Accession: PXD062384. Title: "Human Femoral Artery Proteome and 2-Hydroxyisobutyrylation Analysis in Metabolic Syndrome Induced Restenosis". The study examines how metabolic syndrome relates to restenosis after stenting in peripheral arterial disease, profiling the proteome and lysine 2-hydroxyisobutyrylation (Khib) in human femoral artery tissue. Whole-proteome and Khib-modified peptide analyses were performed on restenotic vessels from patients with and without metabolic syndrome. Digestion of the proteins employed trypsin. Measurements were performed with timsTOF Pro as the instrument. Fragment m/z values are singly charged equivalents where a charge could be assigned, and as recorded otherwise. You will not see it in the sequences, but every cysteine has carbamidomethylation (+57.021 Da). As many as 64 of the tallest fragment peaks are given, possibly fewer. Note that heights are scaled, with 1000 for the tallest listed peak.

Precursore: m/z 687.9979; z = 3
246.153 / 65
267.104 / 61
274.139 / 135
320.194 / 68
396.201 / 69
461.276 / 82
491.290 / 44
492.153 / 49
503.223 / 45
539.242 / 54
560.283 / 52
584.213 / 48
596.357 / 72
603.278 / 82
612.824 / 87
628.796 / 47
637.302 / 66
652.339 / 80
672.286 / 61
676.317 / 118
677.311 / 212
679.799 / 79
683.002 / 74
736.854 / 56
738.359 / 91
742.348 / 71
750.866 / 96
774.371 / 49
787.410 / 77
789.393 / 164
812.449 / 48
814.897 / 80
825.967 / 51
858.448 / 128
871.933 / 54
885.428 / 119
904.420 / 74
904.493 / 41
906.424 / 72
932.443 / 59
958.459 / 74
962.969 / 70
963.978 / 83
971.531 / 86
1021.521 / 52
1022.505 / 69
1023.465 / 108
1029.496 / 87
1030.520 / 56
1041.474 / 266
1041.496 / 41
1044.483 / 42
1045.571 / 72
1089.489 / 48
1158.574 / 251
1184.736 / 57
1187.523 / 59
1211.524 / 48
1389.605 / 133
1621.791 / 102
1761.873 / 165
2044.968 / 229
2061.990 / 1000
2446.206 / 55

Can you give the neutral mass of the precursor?
2060.972 Da; that is (m/z − 1.00728) times 3.

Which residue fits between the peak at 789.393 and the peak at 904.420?
Difference 115.027, in line with asparagine (N) with deamidation (residue mass 115.027).

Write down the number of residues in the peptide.
It contains 16 residues.

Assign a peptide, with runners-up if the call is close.
1) HYLDFIN(deam)HYANLFHEK (0.99)

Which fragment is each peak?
[(560.28, "y4+"), (787.41, "y6+"), (858.45, "y7+"), (1021.52, "y8+"), (1158.57, "y9+"), (637.30, "y10++"), (1761.87, "y14+"), (962.97, "y15++"), (676.32, "b5+"), (789.39, "b6+"), (904.42, "b7+"), (1041.47, "b8+"), (1389.61, "b11+"), (958.46, "b15++"), (628.80, "y10-NH3++"), (396.20, "b3-H2O+"), (1023.47, "b8-H2O+"), (1187.52, "b9-NH3+"), (2061.99, "parent+")]

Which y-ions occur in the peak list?
y4, y6, y7, y8, y9, y10, y14 and y15.